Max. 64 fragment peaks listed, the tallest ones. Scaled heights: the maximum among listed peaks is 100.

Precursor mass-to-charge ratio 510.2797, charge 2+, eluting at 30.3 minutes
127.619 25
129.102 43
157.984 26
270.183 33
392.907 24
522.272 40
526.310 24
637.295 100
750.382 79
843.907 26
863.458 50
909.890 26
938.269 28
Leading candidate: GVLLDFAER (99%)
Precursor mass error: +0.1 ppm | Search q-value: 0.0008 | From protein: Translation initiation factor IF-3 (infC, A0A4P9C753) | Protein positions: 155-163 | Species: Eubacterium maltosivorans | Measured neutral mass: 1018.545 Da
What each peak is:
| m/z | ion |
|---|---|
| 129.10 | a2 |
| 270.18 | b3 |
| 522.27 | y4 |
| 637.30 | y5 |
| 750.38 | y6 |
| 863.46 | y7 |

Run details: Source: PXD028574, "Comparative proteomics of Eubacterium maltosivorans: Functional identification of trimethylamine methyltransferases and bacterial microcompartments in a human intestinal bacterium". The sample was taken from Eubacterium maltosivorans. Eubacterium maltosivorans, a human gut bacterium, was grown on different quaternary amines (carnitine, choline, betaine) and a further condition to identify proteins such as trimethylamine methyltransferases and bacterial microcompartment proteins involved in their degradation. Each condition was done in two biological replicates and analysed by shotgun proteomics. The sample: material: cells; medium: basal medium with 2.5 g/L peptone and 2.5 g/L yeast extract; treatment: choline; dose: 20 mM; time: late exponential phase. The peptides result from digestion with trypsin. Which instrument and fragmentation? Orbitrap Exploris 480 and HCD.